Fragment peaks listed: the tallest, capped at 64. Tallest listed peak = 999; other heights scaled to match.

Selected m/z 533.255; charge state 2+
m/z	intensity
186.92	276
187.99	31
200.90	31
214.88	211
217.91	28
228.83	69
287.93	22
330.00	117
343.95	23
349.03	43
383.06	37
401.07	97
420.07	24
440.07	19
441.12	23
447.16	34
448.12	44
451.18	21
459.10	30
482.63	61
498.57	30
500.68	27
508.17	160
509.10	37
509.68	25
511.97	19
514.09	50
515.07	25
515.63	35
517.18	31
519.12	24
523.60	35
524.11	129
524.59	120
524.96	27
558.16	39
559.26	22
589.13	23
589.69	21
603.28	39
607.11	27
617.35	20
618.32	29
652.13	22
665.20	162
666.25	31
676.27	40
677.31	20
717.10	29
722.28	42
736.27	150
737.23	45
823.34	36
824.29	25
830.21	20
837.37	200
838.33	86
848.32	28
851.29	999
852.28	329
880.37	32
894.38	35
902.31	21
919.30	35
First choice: TLDAMNAMAK
Conf.: very strong, 99%
Mods: none
Theoretical neutral mass: 1064.4995 Da
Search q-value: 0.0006
Observed mass: 1064.495 Da
Assignments:
349.03 y3
420.07 y4
665.20 y6
736.27 y7
851.29 y8
482.63 y9 2+
214.88 b2
330.00 b3
401.07 b4
848.32 b8
919.30 b9
517.18 y5-NH3
383.06 b4-H2O
514.09 b5-H2O
830.21 b8-H2O
902.31 b9-NH3
186.92 a2
524.11 prec-H2O 2+
666.25 y6 M+1
737.23 y7 M+1
852.28 y8 M+1

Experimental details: This one is from Rhizobium cf. leguminosarum. The sample: material: whole cell lysate; treatment: sulfoquinovose. The digest was prepared with trypsin. Instrument: LTQ Orbitrap Elite, CID. Expect fragment mass errors of up to 0.5 m/z.